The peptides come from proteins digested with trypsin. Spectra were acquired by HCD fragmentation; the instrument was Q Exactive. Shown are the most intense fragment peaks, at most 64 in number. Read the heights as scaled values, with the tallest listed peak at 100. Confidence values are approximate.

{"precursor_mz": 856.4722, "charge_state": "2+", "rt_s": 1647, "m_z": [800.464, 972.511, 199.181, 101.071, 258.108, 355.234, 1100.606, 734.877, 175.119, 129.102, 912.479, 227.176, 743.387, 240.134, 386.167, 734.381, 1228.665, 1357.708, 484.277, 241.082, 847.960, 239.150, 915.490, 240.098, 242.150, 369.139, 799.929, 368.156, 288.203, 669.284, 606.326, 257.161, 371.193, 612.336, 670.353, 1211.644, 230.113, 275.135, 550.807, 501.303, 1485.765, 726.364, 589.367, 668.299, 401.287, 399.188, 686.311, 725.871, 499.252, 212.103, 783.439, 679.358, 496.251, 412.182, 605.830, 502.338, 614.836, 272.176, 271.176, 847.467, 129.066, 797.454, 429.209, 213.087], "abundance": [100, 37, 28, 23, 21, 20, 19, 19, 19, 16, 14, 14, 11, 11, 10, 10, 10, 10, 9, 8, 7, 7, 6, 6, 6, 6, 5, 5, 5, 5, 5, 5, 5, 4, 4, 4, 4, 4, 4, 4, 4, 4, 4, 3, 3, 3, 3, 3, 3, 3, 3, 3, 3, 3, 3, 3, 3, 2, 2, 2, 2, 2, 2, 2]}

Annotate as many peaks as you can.
175.119  y1 +R
288.203  y2 +I
401.287  y3 +I
502.338  y4 +T
589.367  y5 +S
800.464  y7 +PN
915.490  y8 +D
972.511  y9 +G
1100.606  y10 +K
550.807  y10²⁺
1228.665  y11 +Q
614.836  y11²⁺
1357.708  y12 +E
679.358  y12²⁺
1485.765  y13 +Q
743.387  y13²⁺
799.929  y14²⁺ +I
227.176  b2 +LI
355.234  b3 +Q
484.277  b4 +E
612.336  b5 +Q
797.454  b7 +KG
912.479  b8 +D
271.176  y2-NH3
783.439  y7-NH3
1211.644  y11-NH3
605.830  y11-H2O²⁺
606.326  y11-NH3²⁺
670.353  y12-H2O²⁺
734.381  y13-H2O²⁺
734.877  y13-NH3²⁺
199.181  a2
847.467  prec-H2O²⁺
847.960  prec-NH3²⁺
212.103  PN internal
213.087  DP internal
230.113  QE-CO internal
240.098  QE-H2O internal
242.150  IQ internal
257.161  QK internal
258.108  QE internal
368.156  QEQ-H2O internal
371.193  IQE internal
386.167  QEQ internal
429.209  QKGD internal
499.252  IQEQ internal
101.071  imm(Q)

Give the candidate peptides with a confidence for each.
LIQEQKGDPNSTIIR
Confidence: 0.99
Other candidates: none

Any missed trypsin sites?
Number missed: 1, directly after K6.

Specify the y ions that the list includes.
y1, y2, y3, y4, y5, y7, y8, y9, y10, y11, y12, y13 and y14.